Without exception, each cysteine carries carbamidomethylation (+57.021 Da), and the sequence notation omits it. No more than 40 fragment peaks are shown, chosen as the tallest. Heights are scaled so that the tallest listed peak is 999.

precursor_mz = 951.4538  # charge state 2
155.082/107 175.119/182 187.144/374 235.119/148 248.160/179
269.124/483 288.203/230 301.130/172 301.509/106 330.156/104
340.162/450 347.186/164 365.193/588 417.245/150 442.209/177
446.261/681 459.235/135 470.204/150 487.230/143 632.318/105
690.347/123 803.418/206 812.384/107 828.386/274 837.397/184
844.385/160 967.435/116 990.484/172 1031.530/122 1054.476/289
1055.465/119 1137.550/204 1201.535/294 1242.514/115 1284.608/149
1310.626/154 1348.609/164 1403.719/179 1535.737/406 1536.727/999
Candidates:
* TIPGNAFFSSM(ox)TGEPTTK 0.90
Modified residues: oxidation on M11
Monoisotopic mass: 1900.8877 Da
Explained intensity: 39%
Source protein: DUF2771 domain-containing protein (OGH68_16170, A0ABY6I9G3)
Position in protein: 118-135
Protein's organism: Streptomyces peucetius
Measured neutral mass: 1900.893 Da
Order not fixed by the main ion series: T1-I2, P3-A6, S10-T12, G13-E14, P15-T16, T17-K18
Ions assigned: 187.144 is a2+; 248.160 is y2+; 269.124 is internal-PGN; 340.162 is internal-PGNA; 446.261 is y4+; 487.230 is internal-PGNAF; 632.318 is y6+; 812.384 is y16-CH4SO++; 844.385 is y16++; 967.435 is y9+; 1054.476 is y10+; 1201.535 is y11+; 1284.608 is y12-CH4SO+; 1348.609 is y12+

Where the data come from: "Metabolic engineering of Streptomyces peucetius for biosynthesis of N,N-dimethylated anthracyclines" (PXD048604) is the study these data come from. Source organism: Streptomyces peucetius subsp. caesius. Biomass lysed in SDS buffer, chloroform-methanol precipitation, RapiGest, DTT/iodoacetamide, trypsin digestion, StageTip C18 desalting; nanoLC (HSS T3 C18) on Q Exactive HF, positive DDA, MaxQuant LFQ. The protease here was trypsin. Acquisition details: instrument Q Exactive HF, fragmentation HCD.